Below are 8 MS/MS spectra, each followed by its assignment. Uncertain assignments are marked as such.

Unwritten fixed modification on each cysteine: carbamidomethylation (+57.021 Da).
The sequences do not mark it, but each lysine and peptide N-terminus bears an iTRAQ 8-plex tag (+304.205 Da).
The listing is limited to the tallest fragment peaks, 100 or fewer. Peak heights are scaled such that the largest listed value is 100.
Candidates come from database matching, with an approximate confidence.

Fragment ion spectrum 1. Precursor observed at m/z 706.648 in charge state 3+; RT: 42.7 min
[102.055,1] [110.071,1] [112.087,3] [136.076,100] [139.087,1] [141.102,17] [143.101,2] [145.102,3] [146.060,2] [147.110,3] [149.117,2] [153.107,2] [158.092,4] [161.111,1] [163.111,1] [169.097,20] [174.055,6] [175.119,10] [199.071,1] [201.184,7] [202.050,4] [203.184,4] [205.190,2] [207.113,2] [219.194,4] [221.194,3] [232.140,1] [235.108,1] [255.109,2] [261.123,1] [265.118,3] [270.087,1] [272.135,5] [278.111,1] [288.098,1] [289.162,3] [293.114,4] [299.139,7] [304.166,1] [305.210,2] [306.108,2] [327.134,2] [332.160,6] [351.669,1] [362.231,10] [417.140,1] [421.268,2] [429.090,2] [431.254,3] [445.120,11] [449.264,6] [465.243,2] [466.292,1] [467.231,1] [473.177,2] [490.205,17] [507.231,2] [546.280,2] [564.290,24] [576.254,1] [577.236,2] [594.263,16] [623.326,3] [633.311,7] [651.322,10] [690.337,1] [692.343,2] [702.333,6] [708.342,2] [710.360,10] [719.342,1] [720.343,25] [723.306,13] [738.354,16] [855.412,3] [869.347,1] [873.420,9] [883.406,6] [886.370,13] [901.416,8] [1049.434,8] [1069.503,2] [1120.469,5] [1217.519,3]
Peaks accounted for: 175.119: y1 | 289.162: y2 | 507.231: y3 | 594.263: y4 | 723.306: y5 | 886.370: y6 | 1049.434: y7 | 1120.469: y8 | 1217.519: y9 | 362.231: b1 | 449.264: b2 | 564.290: b3 | 651.322: b4 | 738.354: b5 | 901.416: b6 | 1069.503: b8 | 158.092: y1-NH3 | 272.135: y2-NH3 | 490.205: y3-NH3 | 576.254: y4-H2O | 577.236: y4-NH3 | 869.347: y6-NH3 | 431.254: b2-H2O | 546.280: b3-H2O | 633.311: b4-H2O | 720.343: b5-H2O | 883.406: b6-H2O | 421.268: a2 | 623.326: a4 | 710.360: a5 | 873.420: a6 | 141.102: internal-PA-CO | 169.097: internal-PA | 207.113: internal-AY-CO | 235.108: internal-AY | 261.123: internal-YP | 265.118: internal-YE-CO | 278.111: internal-SW(diox)-CO | 288.098: internal-SW(diox)-H2O | 293.114: internal-YE | 299.139: internal-YY-CO | 306.108: internal-SW(diox) | 327.134: internal-YY | 332.160: internal-YPA | 102.055: immonium E | 112.087: immonium R-NH3 | 136.076: immonium Y | 305.210: cleaved tag
Top hit: GSDSSYPAYYESW(diox)NR
Confidence in the match: 0.90
Molecular formula: C86[13C]7H128N23[15N]O33

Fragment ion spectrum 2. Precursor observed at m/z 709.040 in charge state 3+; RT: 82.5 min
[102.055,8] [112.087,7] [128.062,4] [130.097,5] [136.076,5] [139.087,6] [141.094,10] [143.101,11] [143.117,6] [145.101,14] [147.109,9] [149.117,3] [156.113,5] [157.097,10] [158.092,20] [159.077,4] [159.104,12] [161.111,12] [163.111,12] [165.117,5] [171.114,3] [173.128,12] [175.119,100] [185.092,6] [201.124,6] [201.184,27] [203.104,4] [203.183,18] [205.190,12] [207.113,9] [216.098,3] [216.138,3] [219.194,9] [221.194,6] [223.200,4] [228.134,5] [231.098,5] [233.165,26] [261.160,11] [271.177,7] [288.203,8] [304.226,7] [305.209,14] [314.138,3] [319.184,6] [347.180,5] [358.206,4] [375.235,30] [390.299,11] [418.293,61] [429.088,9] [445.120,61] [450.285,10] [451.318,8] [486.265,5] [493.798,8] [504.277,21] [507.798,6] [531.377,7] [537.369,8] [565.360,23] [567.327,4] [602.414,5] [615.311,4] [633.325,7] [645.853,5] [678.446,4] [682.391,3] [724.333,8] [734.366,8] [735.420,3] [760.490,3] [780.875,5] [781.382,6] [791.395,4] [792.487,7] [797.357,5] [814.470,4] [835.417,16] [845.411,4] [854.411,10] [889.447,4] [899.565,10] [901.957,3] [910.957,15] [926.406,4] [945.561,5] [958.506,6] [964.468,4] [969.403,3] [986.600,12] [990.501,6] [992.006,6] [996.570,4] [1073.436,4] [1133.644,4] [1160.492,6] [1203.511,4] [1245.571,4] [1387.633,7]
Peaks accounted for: 175.119: y1 | 288.203: y2 | 375.235: y3 | 504.277: y4 | 633.325: y5 | 734.366: y6 | 835.417: y7 | 724.333: y13 2+ | 780.875: y14 2+ | 854.411: y15 2+ | 418.293: b1 | 565.360: b2 | 678.446: b3 | 792.487: b5 | 158.092: y1-NH3 | 271.177: y2-NH3 | 358.206: y3-NH3 | 486.265: y4-H2O | 615.311: y5-H2O | 969.403: y8-NH3 | 1203.511: y10-NH3 | 845.411: y15-H2O 2+ | 390.299: a1 | 537.369: a2 | 228.134: internal-IGG | 102.055: immonium E | 112.087: immonium R-NH3 | 305.209: cleaved tag | 781.382: y14 2+ isotope
Top hit: LFIGGLSFETTEESLR and a sodium ion in place of a proton (+21.982 Da), position not fixed by the fragments
Confidence in the match: 0.90

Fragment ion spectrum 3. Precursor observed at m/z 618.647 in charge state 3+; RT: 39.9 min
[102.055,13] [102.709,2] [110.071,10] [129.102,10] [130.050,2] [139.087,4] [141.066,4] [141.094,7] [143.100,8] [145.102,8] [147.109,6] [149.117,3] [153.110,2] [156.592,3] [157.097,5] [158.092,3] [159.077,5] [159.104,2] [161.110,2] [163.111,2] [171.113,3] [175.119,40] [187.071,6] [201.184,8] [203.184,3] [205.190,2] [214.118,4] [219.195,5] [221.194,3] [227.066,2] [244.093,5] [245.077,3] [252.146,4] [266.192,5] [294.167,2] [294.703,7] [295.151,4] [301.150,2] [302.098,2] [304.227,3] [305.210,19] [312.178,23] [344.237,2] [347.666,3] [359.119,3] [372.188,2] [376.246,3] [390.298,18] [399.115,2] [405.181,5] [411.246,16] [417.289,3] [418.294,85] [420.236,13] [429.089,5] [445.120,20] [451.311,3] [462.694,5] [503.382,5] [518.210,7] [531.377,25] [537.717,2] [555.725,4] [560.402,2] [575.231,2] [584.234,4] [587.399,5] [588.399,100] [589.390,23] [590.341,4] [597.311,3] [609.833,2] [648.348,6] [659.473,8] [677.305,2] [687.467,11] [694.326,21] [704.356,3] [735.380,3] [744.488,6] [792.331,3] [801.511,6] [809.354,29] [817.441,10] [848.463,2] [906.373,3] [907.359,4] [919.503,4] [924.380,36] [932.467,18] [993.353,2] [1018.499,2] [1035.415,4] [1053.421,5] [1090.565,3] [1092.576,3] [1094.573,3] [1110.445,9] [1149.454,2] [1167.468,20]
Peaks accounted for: 175.119: y1 | 312.178: y2 | 156.592: y2 2+ | 411.246: y3 | 597.311: y5 | 694.326: y6 | 347.666: y6 2+ | 809.354: y7 | 405.181: y7 2+ | 924.380: y8 | 462.694: y8 2+ | 1053.421: y9 | 1110.445: y10 | 555.725: y10 2+ | 1167.468: y11 | 584.234: y11 2+ | 418.294: b1 | 531.377: b2 | 588.399: b3 | 687.467: b4 | 744.488: b5 | 801.511: b6 | 158.092: y1-NH3 | 294.167: y2-H2O | 295.151: y2-NH3 | 677.305: y6-NH3 | 792.331: y7-NH3 | 906.373: y8-H2O | 907.359: y8-NH3 | 1035.415: y9-H2O | 518.210: y9-H2O 2+ | 1149.454: y11-H2O | 575.231: y11-H2O 2+ | 390.298: a1 | 503.382: a2 | 560.402: a3 | 659.473: a4 | 129.102: internal-GV-CO | 157.097: internal-GV | 159.077: internal-GE-CO | 171.113: internal-LG | 187.071: internal-GE | 214.118: internal-GVG | 227.066: internal-ED-H2O | 244.093: internal-GGE | 245.077: internal-ED | 302.098: internal-GED | 359.119: internal-GGED | 399.115: internal-DD(-h2o)GE | 102.055: immonium E | 110.071: immonium H | 305.210: cleaved tag
Top hit: ILGVGGEDDD(-h2o)GEVHR
Confidence in the match: 0.85
Molecular formula: C71[13C]7H124N23[15N]O28

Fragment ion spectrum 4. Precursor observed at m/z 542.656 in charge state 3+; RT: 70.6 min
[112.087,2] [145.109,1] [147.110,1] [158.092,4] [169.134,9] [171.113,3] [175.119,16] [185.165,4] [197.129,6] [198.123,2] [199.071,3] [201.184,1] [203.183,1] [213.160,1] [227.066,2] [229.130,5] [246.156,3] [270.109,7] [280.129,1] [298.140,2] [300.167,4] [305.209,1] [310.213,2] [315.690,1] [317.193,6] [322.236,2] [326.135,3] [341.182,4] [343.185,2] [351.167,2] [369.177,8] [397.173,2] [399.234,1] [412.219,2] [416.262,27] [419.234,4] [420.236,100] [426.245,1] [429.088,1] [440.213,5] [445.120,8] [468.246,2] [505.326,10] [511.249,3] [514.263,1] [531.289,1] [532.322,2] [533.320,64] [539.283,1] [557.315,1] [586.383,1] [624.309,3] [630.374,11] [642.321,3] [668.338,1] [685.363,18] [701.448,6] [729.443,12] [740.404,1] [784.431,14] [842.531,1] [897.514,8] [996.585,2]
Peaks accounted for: 175.119: y1 | 246.156: y2 | 317.193: y3 | 416.262: y4 | 531.289: y5 | 685.363: y7 | 343.185: y7 2+ | 784.431: y8 | 897.514: y9 | 996.585: y10 | 420.236: b1 | 533.320: b2 | 630.374: b3 | 729.443: b4 | 842.531: b5 | 158.092: y1-NH3 | 229.130: y2-NH3 | 300.167: y3-NH3 | 399.234: y4-NH3 | 514.263: y5-NH3 | 668.338: y7-NH3 | 505.326: a2 | 701.448: a4 | 169.134: internal-PV-CO | 171.113: internal-VA | 185.165: internal-VL-CO | 197.129: internal-PV | 199.071: internal-T(-h2o)D | 213.160: internal-VL | 270.109: internal-AT(-h2o)D | 280.129: internal-T(-h2o)DV-H2O | 298.140: internal-T(-h2o)DV | 310.213: internal-IPV | 369.177: internal-VAT(-h2o)D | 112.087: immonium R-NH3 | 305.209: cleaved tag
Top hit: DIPVLVAT(-h2o)DVAAR
Confidence in the match: 0.85
Molecular formula: C66[13C]7H124N19[15N]O21

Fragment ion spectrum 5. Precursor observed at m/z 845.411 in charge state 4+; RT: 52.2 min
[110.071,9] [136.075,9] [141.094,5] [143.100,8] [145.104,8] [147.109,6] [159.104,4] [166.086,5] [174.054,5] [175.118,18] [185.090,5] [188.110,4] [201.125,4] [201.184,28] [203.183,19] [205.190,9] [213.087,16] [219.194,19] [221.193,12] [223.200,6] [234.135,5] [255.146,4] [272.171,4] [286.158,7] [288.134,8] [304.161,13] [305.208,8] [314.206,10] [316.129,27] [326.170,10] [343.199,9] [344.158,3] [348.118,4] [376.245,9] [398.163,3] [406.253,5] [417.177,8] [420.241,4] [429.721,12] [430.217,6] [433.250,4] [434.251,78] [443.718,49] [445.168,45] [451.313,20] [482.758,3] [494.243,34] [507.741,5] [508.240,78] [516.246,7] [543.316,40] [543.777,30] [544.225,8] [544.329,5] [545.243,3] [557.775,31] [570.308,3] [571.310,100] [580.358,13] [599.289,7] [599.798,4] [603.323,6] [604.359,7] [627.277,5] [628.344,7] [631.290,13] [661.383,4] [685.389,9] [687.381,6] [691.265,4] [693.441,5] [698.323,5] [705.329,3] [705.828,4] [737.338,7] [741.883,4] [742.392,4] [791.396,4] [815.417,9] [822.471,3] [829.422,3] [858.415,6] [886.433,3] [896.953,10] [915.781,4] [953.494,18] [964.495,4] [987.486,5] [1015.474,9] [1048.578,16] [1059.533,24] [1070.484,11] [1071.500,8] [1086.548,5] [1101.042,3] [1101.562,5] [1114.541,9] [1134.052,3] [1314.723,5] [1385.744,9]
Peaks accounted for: 451.313: y1 | 580.358: y2 | 693.441: y3 | 1048.578: y6 | 741.883: y9 2+ | 815.417: y10 2+ | 896.953: y11 2+ | 953.494: y12 2+ | 1059.533: y14 2+ | 434.251: b1 | 571.310: b2 | 286.158: b2 2+ | 886.433: b4 | 443.718: b4 2+ | 1015.474: b5 | 508.240: b5 2+ | 1114.541: b6 | 557.775: b6 2+ | 631.290: b7 2+ | 737.338: b9 2+ | 406.253: a1 | 543.316: a2 | 987.486: a5 | 1086.548: a6 | 829.422: parent-CH4SO 4+ | 185.090: internal-PD-CO | 213.087: internal-PD | 288.134: internal-PW(diox)-CO | 316.129: internal-PW(diox) | 326.170: internal-PDL | 344.158: internal-VM(ox)P | 348.118: internal-W(diox)E | 445.168: internal-PW(diox)E | 691.265: internal-PW(diox)EVM(ox) | 110.071: immonium H | 136.075: immonium Y | 305.208: cleaved tag | 544.329: a2 isotope | 742.392: y9 2+ isotope
Top hit: EHPW(diox)EVM(ox)PDLYFYRDPEEIEK
Confidence in the match: 0.85
Molecular formula: C140[13C]14H224N34[15N]2O47S

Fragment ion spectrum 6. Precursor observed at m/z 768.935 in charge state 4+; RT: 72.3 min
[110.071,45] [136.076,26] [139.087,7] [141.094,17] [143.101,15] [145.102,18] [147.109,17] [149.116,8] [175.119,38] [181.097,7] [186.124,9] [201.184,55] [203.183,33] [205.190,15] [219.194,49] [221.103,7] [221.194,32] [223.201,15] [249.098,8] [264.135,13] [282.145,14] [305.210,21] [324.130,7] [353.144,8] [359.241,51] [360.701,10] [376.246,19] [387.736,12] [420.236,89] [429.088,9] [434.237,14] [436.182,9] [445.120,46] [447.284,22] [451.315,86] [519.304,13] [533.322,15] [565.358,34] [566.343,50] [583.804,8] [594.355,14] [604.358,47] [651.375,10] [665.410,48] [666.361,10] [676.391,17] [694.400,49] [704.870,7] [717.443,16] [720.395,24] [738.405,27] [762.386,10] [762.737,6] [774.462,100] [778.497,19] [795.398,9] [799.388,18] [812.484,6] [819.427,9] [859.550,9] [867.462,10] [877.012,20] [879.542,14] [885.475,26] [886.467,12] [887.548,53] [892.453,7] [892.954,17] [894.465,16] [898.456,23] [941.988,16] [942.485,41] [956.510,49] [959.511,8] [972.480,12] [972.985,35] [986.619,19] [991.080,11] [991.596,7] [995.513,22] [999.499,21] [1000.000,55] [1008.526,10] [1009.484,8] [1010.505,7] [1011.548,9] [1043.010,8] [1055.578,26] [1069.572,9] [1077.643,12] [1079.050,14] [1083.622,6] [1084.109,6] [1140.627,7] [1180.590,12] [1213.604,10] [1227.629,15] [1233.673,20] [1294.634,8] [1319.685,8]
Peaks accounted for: 451.315: y1 | 565.358: y2 | 694.400: y3 | 995.513: y15 2+ | 420.236: b1 | 533.322: b2 | 604.358: b3 | 717.443: b4 | 774.462: b5 | 887.548: b6 | 986.619: b7 | 812.484: b13 2+ | 877.012: b14 2+ | 991.080: b16 2+ | 1083.622: b18 2+ | 1140.627: b19 2+ | 676.391: y3-H2O | 859.550: a6 | 305.210: cleaved tag | 991.596: b16 2+ isotope | 1084.109: b18 2+ isotope
Top hit: DLALGLVPGDRLVEIN(deam)GQNVENK
Confidence in the match: 0.80
Could also be: DLALGLVPGDRLVEINGQN(deam)VENK (confidence 0.05)

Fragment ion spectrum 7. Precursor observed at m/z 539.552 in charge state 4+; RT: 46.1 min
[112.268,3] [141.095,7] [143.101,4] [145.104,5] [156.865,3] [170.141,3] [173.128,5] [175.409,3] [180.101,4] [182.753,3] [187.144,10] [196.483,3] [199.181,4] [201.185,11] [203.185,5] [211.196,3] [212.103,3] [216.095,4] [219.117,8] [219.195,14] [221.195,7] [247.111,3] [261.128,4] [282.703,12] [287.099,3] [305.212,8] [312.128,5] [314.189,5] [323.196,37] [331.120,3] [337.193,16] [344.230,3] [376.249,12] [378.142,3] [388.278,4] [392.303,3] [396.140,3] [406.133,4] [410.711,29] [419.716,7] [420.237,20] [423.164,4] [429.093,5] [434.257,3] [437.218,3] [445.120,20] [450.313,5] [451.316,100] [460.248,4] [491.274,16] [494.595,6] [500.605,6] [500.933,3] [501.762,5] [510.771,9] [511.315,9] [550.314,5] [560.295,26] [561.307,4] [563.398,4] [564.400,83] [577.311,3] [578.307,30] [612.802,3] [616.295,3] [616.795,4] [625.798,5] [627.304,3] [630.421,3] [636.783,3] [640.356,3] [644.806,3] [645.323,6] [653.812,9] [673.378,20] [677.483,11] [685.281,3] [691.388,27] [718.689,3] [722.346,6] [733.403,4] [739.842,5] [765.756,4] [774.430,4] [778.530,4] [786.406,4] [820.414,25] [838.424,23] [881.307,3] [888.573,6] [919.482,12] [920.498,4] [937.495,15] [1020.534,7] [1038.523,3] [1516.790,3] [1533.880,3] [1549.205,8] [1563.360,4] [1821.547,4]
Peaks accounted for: -
Top hit: none found

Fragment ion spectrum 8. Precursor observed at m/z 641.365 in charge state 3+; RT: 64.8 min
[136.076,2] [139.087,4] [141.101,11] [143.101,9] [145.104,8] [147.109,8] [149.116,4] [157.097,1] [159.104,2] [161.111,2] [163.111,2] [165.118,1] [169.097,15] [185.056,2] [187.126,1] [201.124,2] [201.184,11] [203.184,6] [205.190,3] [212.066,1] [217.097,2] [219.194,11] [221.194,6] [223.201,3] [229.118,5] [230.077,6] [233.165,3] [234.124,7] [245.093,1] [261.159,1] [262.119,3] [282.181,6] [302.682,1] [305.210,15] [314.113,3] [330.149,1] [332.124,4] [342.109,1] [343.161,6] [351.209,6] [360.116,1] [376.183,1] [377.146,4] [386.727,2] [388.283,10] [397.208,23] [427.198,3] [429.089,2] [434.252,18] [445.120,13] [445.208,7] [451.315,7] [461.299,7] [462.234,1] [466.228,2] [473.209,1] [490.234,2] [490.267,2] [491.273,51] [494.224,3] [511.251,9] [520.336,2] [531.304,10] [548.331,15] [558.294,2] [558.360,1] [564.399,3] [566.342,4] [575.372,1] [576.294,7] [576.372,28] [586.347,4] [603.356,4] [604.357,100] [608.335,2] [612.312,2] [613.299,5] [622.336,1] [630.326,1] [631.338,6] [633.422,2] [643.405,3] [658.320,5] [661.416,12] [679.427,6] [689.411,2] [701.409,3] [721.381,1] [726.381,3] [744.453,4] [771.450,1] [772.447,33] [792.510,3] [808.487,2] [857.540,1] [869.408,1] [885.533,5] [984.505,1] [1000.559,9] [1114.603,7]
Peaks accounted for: -
Top hit: none found

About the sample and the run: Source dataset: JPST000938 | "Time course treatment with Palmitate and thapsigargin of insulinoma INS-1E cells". Organism of origin: Rattus rattus. Peptides were produced with trypsin as the protease. Fragment spectra were generated by HCD and measured on LTQ Orbitrap Velos.